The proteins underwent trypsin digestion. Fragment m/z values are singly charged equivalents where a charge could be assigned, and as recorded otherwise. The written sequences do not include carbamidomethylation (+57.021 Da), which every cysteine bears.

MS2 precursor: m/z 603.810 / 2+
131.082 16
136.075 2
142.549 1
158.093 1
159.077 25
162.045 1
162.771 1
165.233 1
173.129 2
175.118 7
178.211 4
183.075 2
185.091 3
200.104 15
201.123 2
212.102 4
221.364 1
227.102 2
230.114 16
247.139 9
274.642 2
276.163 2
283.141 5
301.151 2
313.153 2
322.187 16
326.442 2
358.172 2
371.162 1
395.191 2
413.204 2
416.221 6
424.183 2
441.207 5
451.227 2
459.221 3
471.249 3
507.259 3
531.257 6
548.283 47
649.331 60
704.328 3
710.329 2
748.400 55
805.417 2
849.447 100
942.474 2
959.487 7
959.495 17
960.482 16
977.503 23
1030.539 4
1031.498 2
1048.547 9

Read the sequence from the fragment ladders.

A precursor at m/z 603.810 with charge 2+ means a neutral mass of 1205.605 Da.

From the C-terminus, the y series, with water plus one proton (19.018) as its origin:
y1 175.118: +156.100 = R
y2 322.187: +147.069 = F
y3 451.227: +129.040 = E
y4 548.283: +97.056 = P
y5 649.331: +101.048 = T
y6 748.400: +99.069 = V
y7 849.447: +101.047 = T
y8 977.503: +128.056 = Q
y9 1048.547: +71.044 = A
What remains between the final y ion and the whole peptide (MH+)? 158.07 = a gap, perhaps A + S, or G + T

b series, read from the N-terminus, starting from a proton (1.007):
b2 159.077: +158.070 = a gap, perhaps A + S, or G + T
b3 230.114: +71.037 = A
b4 358.172: +128.058 = Q
b5 459.221: +101.049 = T

From these steps alone: [gap 158.070]AQTVTPEFR.

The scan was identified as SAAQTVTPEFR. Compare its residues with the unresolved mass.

- SA: calculated 158.069, observed 158.070
Calculated mass 1205.604 Da; observed 1205.605 Da.

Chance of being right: 0.99
Peak annotations: 849.447: y7, 649.331: y5, 748.400: y6, 548.283: y4, 159.077: b2, 977.503: y8, 959.495: y8-H2O, 322.187: y2, 960.482: y8-NH3, 131.082: a2, 230.114: b3, 200.104: int. AQ, 1048.547: y9, 175.118: y1, 531.257: y4-NH3, 416.221: y7-H2O^2, 441.207: b5-H2O, 283.141: int. AQT-H2O, 212.102: b3-H2O, 1030.539: y9-H2O, 459.221: b5, 358.172: b4, 201.123: int. TV, 301.151: int. AQT, 451.227: y3, 173.129: int. TV-CO, 227.102: int. PE, 158.093: y1-NH3